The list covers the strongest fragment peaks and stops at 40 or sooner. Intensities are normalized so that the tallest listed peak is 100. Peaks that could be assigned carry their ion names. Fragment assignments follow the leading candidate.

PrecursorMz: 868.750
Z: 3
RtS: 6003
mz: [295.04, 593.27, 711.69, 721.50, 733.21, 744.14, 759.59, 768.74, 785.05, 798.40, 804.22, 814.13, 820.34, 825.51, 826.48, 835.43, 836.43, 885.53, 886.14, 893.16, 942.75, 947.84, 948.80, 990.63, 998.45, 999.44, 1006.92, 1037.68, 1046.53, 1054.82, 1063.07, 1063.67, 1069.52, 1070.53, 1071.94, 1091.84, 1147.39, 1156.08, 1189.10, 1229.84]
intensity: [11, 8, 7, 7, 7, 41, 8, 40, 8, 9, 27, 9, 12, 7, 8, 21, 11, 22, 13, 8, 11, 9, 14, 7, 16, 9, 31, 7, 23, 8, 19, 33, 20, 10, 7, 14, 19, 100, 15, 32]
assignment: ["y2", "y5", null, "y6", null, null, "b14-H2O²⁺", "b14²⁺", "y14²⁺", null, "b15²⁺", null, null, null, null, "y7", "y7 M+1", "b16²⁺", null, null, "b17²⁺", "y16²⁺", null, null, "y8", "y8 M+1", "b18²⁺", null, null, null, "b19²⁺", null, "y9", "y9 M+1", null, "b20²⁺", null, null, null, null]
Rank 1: IDPTSPVYYSNRAAAYNQLGQFE [confident]
PTMs: none | Calculated mass: 2603.2292 Da | Matched intensity: 44% | Bonds covered: 10 of 22 | Protein match: Small glutamine-rich tetratricopeptide repeat-containing protein 2 (sgt2, O13797) | Protein positions: 112-134 | Taxon: Schizosaccharomyces pombe | Order not fixed by the main ion series: I1-V7, S10-A14, F22-E23

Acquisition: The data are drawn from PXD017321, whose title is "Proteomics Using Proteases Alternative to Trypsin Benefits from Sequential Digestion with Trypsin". Organism: Schizosaccharomyces pombe OY26. Sample details: strain: oy26; material: whole cell lysate; extract: in-gel digest with GluC. Digest: Glu-C. How were the spectra acquired? On LTQ Orbitrap Elite, using CID. Expect fragment mass errors of up to 0.5 m/z.